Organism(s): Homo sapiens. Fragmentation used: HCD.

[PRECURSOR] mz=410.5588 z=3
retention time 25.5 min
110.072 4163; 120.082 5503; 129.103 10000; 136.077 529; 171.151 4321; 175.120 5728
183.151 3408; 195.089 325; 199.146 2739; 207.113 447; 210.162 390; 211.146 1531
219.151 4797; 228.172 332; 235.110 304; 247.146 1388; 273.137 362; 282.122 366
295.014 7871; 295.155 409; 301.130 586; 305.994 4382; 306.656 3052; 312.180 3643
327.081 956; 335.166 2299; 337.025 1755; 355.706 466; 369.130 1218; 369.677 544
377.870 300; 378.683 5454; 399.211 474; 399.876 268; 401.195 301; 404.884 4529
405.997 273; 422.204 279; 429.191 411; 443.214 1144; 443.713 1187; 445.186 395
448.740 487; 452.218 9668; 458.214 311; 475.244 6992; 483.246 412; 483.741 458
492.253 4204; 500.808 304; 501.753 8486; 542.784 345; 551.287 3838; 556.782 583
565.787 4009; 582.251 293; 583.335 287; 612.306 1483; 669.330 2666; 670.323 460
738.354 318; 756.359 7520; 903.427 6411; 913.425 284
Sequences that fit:
* KVVFSGHYHR | 0.99
Monoisotopic mass: 1228.6465 Da | Precursor error: +6.5 ppm | Share of listed intensity explained: 70% | Backbone bonds with an ion: 9 of 9 | Source protein: Serine/threonine-protein phosphatase CPPED1 (CPPED1, Q9BRF8) | Observed mass: 1228.655 Da
Assigned peaks: 452.218 is y7(2+); 501.753 is y8(2+); 756.359 is y6; 475.244 is y3; 903.427 is y7; 175.120 is y1; 120.082 is F immonium; 378.683 is y6(2+); 219.151 is internal VF-CO; 404.884 is parent-NH3(3+); 171.151 is internal VV-CO; 110.072 is H immonium; 551.287 is y9(2+); 312.180 is y2; 306.656 is y4(2+); 199.146 is internal VV; 669.330 is y5; 335.166 is y5(2+); 211.146 is b2-NH3; 612.306 is y4; 247.146 is internal VF; 443.713 is y7-H2O(2+) 13C; 443.214 is y7-H2O(2+); 301.130 is internal HY; 369.677 is y6-H2O(2+); 136.077 is Y immonium; 207.113 is internal FS-CO; 429.191 is internal FSGH; 295.155 is y2-NH3; 445.186 is internal SGHY; 210.162 is b2-H2O; 282.122 is internal SGH; 273.137 is internal HY-CO; 228.172 is b2; 195.089 is internal GH; 738.354 is y6-H2O; 458.214 is y3-NH3; 235.110 is internal FS